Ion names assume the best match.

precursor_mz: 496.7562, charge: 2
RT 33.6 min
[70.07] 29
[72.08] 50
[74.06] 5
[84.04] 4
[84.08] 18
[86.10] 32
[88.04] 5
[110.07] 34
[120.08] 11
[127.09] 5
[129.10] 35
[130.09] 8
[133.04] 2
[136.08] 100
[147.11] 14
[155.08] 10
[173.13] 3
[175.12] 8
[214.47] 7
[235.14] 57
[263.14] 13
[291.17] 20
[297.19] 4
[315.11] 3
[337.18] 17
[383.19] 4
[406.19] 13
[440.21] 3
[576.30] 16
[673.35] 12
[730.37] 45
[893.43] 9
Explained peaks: imm P at 70.07 | imm V at 72.08 | imm K-NH3 at 84.08 | imm L/I at 86.10 | imm D at 88.04 | internal-GP-CO at 127.09 | y1-H2O at 129.10 | y1-NH3 at 130.09 | imm Y at 136.08 | y1 at 147.11 | internal-GP at 155.08 | a2 at 235.14 | b2 at 263.14 | y3 at 291.17 | y7²⁺ at 337.18 | internal-PGLD at 383.19 | y4 at 406.19 | y6 at 576.30 | y7 at 673.35 | y8 at 730.37 | y9 at 893.43
Putative peptide: VYGPGLDSGK
Probability: 99%
Calculated mass: 991.4975 Da
Error: +0.4 ppm
Intensity explained: 86%
Cleavages seen: 7 of 9
Protein: Uncharacterized protein (DPMN_118122, A0A9D4JN80)
Residues: 2394-2403
Order taken from the database: G5-L6, S8-G9

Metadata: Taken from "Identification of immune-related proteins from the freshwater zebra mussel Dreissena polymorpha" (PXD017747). The sample material stems from Dreissena polymorpha. Proteolysis: trypsin. Acquisition instrument: Q Exactive HF.